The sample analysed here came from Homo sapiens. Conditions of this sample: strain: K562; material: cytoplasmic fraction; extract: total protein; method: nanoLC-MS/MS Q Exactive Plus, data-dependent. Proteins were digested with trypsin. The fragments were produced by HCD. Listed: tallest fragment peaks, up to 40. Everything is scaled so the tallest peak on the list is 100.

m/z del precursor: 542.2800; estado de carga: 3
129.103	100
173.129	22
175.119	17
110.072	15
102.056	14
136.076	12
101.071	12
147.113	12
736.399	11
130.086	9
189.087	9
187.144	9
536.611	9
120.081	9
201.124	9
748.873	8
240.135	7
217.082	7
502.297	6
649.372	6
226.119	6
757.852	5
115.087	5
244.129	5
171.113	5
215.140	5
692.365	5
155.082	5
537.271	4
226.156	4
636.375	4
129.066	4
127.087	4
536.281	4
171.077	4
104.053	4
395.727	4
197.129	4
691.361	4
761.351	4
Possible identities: {"KDKEMEKSFEVVR": "high, 90%"}
Modifications: none; Molecular formula: C70H117N19O23S; Bonds covered: 7 of 12; Source protein: Protein CDV3 homolog (CDV3, Q9UKY7); Location: 209-221; Neutral mass: 1623.818 Da
Peak annotations: imm(E) (102.056) | imm(M) (104.053) | imm(F) (120.081) | y(1) (175.119) | b(2)-H2O (226.119) | b(2) (244.129) | y(4) (502.297) | p-H2O^3 (536.281) | p-NH3^3 (536.611) | y(5) (649.372) | y(11)^2 (691.361) | y(6) (736.399) | y(12)^2 (748.873) | b(6) (761.351)